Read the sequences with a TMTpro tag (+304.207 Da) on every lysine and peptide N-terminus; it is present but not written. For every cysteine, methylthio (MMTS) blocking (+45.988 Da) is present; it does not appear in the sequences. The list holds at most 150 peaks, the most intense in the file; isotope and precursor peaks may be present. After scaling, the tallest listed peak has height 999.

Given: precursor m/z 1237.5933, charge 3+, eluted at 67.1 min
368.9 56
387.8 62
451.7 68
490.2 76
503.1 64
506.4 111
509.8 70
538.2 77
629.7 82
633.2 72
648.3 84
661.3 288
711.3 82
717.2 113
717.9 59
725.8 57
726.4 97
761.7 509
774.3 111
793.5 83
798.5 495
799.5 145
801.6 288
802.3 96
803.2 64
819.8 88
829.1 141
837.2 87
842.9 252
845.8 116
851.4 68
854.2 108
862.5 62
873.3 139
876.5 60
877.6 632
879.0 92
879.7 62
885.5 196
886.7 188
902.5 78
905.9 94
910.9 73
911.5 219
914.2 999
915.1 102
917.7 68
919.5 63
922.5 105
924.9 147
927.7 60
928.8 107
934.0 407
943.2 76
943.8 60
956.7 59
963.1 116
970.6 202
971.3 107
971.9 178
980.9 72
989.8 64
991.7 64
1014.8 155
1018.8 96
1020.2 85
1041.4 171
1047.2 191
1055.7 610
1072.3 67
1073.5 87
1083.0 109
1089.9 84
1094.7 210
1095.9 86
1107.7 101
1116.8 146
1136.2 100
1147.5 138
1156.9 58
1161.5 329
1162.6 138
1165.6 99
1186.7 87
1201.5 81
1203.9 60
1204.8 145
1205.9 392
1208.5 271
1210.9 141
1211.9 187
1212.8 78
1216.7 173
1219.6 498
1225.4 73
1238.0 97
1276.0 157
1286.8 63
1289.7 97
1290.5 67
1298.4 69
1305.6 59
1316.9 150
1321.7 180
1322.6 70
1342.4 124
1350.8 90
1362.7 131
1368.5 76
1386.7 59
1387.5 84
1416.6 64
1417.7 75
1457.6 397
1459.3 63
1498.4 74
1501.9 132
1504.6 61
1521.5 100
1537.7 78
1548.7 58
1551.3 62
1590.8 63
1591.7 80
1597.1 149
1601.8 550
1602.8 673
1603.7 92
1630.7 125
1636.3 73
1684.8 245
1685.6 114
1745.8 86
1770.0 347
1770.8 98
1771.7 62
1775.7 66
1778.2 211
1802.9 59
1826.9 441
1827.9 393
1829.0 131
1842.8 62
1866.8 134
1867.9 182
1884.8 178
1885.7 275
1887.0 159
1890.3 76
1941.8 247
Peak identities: 711.3 y3 +MEK, 798.5 y4 +S, 911.5 y5 +L, 1161.5 y7 +SY, 1289.7 y8 +Q, 1417.7 y9 +Q, 1601.8 y11 +PS, 801.6 y11^2, 837.2 y12^2 +A, 1770.0 y13 +P, 885.5 y13^2, 1826.9 y14 +G, 914.2 y14^2, 970.6 y15^2 +I, 1537.7 y25^2, 506.4 b2 +NS, 774.3 b4 +MH, 387.8 b4^2, 1321.7 b9, 661.3 b9^2, 761.7 b11^2 +EA, 1684.8 b12 +Y, 842.9 b12^2, 1884.8 b14 +SI, 943.2 b14^2, 971.9 b15^2 +G, 1020.2 b16^2 +P, 1055.7 b17^2 +A, 1147.5 b19^2 +PS, 1211.9 b20^2 +Q, 1457.6 b24^2, 1630.7 b27^2 +SME, 1866.8 b14-18, 934.0 b14-18^2, 799.5 y4 13C, 1162.6 y7 13C, 1290.5 y8 13C, 1322.6 b9 13C, 1685.6 b12 13C, 1770.8 y13 13C, 1827.9 y14 13C
ID: NSMHVDM[Oxidation]ADEAYSIGPAPSQQSYLSMEK
Probability correct: 0.95
Formula: C146[13C]14H250N36[15N]4O54S3

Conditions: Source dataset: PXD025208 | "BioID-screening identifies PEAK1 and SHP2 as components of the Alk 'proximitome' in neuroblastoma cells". Sample organism: Homo sapiens. Proteins were digested with trypsin. Instrument: Orbitrap Fusion Lumos (fragmentation by CID). Low-resolution MS/MS; allow 0.5 m/z on fragment masses.